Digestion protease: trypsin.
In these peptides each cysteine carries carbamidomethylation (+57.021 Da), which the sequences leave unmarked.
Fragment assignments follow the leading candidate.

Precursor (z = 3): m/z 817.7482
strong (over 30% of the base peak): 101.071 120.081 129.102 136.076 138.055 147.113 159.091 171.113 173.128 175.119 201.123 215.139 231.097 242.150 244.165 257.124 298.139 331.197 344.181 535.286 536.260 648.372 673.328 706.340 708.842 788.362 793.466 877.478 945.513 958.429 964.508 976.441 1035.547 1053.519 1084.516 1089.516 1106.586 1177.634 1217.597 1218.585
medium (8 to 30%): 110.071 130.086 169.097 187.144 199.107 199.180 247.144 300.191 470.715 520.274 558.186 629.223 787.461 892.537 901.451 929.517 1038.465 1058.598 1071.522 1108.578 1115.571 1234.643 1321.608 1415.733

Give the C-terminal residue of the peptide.
Lysine [K].

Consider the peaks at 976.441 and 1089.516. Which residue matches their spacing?
The distance between the peaks is 113.075, which fits the residue mass of leucine or isoleucine (L/I), 113.084.

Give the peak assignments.
| m/z | ion |
|---|---|
| 147.113 | y1 +K |
| 244.165 | y2 +P |
| 331.197 | y3 +S |
| 535.286 | y5 +GF |
| 648.372 | y6 +L |
| 877.478 | y8 +TQ |
| 964.508 | y9 +S |
| 1035.547 | y10 +A |
| 1106.586 | y11 +A |
| 1234.643 | y12 +Q |
| 199.107 | b2 +TP |
| 788.362 | b7 |
| 976.441 | b9 +ST |
| 1089.516 | b10 +L |
| 1217.597 | b11 +Q |
| 129.102 | y1-18 |
| 130.086 | y1-17 |
| 958.429 | b9-18 |
| 1071.522 | b10-18 |
| 171.113 | a2 |
| 101.071 | immonium Q |
| 120.081 | immonium F |

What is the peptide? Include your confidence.
TPPPFM(ox)TSTLQQAASTQLGFSPK
Estimated confidence: high